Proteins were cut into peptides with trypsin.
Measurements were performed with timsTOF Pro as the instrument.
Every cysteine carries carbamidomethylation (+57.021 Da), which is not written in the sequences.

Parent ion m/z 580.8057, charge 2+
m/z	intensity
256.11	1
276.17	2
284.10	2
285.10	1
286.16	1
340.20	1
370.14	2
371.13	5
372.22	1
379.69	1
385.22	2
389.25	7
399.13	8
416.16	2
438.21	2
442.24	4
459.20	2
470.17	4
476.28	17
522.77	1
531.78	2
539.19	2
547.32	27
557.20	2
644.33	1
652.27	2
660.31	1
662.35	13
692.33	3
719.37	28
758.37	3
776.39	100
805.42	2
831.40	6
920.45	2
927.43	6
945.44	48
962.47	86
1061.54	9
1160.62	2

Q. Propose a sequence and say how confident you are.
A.
  VVWGGDASITR (99%)

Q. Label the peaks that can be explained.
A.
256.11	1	unknown
276.17	2	y2
284.10	2	unknown
285.10	1	unknown
286.16	1	internal VW
340.20	1	unknown
370.14	2	unknown
371.13	5	unknown
372.22	1	y3-NH3
379.69	1	y8-H2O 2+
385.22	2	b3
389.25	7	y3
399.13	8	unknown
416.16	2	internal WGGD
438.21	2	unknown
442.24	4	b4
459.20	2	unknown
470.17	4	unknown
476.28	17	y4
522.77	1	unknown
531.78	2	unknown
539.19	2	unknown
547.32	27	y5
557.20	2	unknown
644.33	1	y6-H2O
652.27	2	unknown
660.31	1	unknown
662.35	13	y6
692.33	3	unknown
719.37	28	y7
758.37	3	y8-H2O
776.39	100	y8
805.42	2	unknown
831.40	6	unknown
920.45	2	unknown
927.43	6	unknown
945.44	48	y9-NH3
962.47	86	y9
1061.54	9	y10
1160.62	2	unknown

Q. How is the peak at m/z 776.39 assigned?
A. The peak at m/z 776.39 belongs to y8, i.e. the last 8 residues (GGDASITR), charge 1+.

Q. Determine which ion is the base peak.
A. m/z 776.39 is assigned as y8, that is, the last 8 residues (GGDASITR), charge 1+.

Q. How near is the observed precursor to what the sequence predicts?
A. Taking 580.8066 as the calculated m/z, the error equals -1.5 ppm.